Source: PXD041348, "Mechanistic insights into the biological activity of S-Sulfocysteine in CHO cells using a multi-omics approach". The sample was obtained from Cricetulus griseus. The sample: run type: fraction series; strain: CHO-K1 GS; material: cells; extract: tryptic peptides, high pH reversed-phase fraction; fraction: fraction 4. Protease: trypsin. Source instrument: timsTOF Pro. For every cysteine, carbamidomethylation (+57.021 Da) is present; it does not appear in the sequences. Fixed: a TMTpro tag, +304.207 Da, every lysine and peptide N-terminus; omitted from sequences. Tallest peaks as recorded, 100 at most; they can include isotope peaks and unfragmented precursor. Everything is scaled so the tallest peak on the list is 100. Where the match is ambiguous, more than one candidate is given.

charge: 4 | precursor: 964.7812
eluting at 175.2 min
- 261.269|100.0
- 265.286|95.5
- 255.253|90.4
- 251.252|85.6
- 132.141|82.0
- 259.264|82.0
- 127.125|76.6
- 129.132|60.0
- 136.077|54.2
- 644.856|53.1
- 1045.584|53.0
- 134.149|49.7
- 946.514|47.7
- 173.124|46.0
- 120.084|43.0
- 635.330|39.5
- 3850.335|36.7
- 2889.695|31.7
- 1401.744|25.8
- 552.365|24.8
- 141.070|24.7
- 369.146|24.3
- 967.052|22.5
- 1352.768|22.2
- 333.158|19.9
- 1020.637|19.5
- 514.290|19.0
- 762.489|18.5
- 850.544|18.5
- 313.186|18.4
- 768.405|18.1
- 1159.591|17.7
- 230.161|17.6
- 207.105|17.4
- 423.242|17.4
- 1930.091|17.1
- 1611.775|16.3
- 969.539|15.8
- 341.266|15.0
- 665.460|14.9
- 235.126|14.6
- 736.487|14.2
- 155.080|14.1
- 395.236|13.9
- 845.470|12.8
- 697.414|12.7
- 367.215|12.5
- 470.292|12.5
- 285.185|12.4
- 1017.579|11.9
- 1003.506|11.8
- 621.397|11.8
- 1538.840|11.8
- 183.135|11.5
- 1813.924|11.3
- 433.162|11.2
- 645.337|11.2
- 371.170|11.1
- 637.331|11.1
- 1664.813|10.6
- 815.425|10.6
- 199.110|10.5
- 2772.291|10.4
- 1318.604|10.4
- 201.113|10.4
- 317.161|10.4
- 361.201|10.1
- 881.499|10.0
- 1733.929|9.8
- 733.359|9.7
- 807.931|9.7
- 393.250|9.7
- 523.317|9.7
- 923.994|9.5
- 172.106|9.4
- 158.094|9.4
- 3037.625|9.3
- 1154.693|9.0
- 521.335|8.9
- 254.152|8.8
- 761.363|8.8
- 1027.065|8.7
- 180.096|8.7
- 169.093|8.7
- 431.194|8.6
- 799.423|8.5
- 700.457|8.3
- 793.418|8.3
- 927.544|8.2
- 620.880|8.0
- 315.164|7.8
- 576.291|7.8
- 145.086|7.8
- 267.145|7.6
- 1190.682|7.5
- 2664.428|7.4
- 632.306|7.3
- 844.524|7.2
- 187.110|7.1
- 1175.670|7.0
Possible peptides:
1) SGDAPLTVNELGTAYVSATTGAVATALGLNALTK - high, 90%
Molecular formula: C157[13C]14H285N39[15N]4O56
Calculated monoisotopic mass: 3855.1126 Da
Precursor mass error: -4.4 ppm
Bonds covered: 8 of 33
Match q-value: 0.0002
Order not fixed by the main ion series: S1-A4, P5-L6, N9-L11, G12-L27, G28-N30, A31-L32, T33-K34
Peak annotations: 127.125: reporter ion, 129.132: reporter ion, 132.141: reporter ion, 134.149: reporter ion, 136.077: imm Y, 552.365: y2, 635.330: b4, 736.487: y4, 845.470: b6, 946.514: b7, 1020.637: y7, 1045.584: b8, 1190.682: y22-H2O++, 1401.744: b11